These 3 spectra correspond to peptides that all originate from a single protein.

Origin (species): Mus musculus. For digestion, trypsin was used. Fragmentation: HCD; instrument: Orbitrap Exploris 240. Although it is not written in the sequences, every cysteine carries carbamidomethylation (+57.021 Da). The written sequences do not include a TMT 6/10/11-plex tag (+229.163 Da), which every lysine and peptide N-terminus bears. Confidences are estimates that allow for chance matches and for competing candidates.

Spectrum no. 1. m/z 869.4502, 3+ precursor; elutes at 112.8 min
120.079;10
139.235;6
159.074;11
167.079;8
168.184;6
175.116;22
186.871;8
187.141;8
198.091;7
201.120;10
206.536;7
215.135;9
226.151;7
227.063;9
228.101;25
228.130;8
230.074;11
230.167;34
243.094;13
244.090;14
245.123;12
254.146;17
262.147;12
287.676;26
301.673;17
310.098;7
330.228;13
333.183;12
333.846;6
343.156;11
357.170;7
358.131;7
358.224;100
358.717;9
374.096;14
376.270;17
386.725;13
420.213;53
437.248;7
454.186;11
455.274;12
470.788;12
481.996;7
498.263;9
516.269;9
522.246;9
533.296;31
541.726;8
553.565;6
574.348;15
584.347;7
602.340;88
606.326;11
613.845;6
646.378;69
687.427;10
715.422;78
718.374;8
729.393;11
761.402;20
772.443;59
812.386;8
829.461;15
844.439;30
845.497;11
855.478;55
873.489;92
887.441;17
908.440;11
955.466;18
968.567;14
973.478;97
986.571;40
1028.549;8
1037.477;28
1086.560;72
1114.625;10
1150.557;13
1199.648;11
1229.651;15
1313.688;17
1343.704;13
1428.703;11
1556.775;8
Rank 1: QPFLGTLQDNLIEM[+15.9949]DILSASR [very high]
Peak assignments: imm. F at 120.079 | internal GT at 159.074 | y1 at 175.116 | internal TL-CO at 187.141 | internal LS at 201.120 | internal TL at 215.135 | internal NL at 228.130 | internal DN at 230.074 | tag ion at 230.167 | internal QD at 244.090 | y2-NH3 at 245.123 | y2 at 262.147 | a1 at 330.228 | y3 at 333.183 | internal DNL at 343.156 | internal LQD at 357.170 | internal QDN at 358.131 | b1 at 358.224 | y4 at 420.213 | b2 at 455.274 | y5-NH3 at 516.269 | y5 at 533.296 | a3 at 574.348 | b3 at 602.340 | y6 at 646.378 | a4 at 687.427 | b4 at 715.422 | y7 at 761.402 | b5 at 772.443 | y8-CH4SO at 844.439 | a6 at 845.497 | b6-H2O at 855.478 | b6 at 873.489 | y8 at 908.440 | b7-H2O at 968.567 | y9-CH4SO at 973.478 | b7 at 986.571 | y9 at 1037.477 | y10-CH4SO at 1086.560 | b8 at 1114.625 | y10 at 1150.557 | y11-CH4SO at 1199.648 | b9 at 1229.651 | y12-CH4SO at 1313.688 | b10 at 1343.704 | y13-CH4SO at 1428.703 | y14-CH4SO at 1556.775

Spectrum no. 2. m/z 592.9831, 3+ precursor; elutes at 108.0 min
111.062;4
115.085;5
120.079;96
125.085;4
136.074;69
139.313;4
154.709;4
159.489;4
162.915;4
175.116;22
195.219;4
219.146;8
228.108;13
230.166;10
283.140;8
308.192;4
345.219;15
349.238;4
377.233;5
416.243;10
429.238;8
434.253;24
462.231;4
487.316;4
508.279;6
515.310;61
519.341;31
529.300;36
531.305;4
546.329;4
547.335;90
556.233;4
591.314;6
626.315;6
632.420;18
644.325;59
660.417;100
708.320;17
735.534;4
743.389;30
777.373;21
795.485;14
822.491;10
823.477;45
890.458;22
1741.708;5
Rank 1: FGLIYFVDGTM[+15.9949]IR [very high]
Peak assignments: imm. F at 120.079 | imm. Y at 136.074 | y1 at 175.116 | tag ion at 230.166 | a1 at 349.238 | b1 at 377.233 | b2-H2O at 416.243 | b2 at 434.253 | a3 at 519.341 | y5-CH4SO at 529.300 | b3 at 547.335 | a4 at 632.420 | y6-CH4SO at 644.325 | b4 at 660.417 | y6 at 708.320 | y7-CH4SO at 743.389 | a5 at 795.485 | b5 at 823.477 | y8-CH4SO at 890.458

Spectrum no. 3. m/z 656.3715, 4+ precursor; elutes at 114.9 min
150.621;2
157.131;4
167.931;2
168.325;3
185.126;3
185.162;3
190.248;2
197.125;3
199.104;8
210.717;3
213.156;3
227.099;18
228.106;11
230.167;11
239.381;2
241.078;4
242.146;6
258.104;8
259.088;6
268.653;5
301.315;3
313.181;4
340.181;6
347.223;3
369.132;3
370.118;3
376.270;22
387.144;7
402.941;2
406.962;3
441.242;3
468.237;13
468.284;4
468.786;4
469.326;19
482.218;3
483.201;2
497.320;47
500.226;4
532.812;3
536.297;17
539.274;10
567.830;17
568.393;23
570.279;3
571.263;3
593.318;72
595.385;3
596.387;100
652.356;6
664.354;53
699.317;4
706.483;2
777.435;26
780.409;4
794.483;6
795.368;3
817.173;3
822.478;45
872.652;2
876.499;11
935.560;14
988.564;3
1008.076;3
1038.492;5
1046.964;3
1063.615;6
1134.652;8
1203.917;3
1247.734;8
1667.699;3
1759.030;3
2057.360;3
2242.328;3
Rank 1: GPIVPEIQALQEEIVIAGCK [very high]
Peak assignments: internal AL-CO at 157.131 | internal AL at 185.126 | internal IV-CO at 185.162 | internal VP at 197.125 | internal PE-CO at 199.104 | internal IV at 213.156 | internal PE at 227.099 | tag ion at 230.167 | internal EE-H2O at 241.078 | internal IQ at 242.146 | internal QE at 258.104 | internal EE at 259.088 | y2²⁺ at 268.653 | internal IQA at 313.181 | internal PEI at 340.181 | internal QEE-H2O at 369.132 | y1 at 376.270 | internal QEE at 387.144 | internal PEIQ at 468.237 | a3 at 469.326 | b3 at 497.320 | internal LQEE at 500.226 | y2 at 536.297 | internal PEIQA at 539.274 | a4 at 568.393 | y3 at 593.318 | b4 at 596.387 | internal PEIQAL at 652.356 | y4 at 664.354 | y5 at 777.435 | a6 at 794.483 | b6 at 822.478 | y6 at 876.499 | b7 at 935.560 | b8 at 1063.615 | b9 at 1134.652 | b10 at 1247.734

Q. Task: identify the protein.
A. Teneurin-4 (Tenm4, Q3UHK6).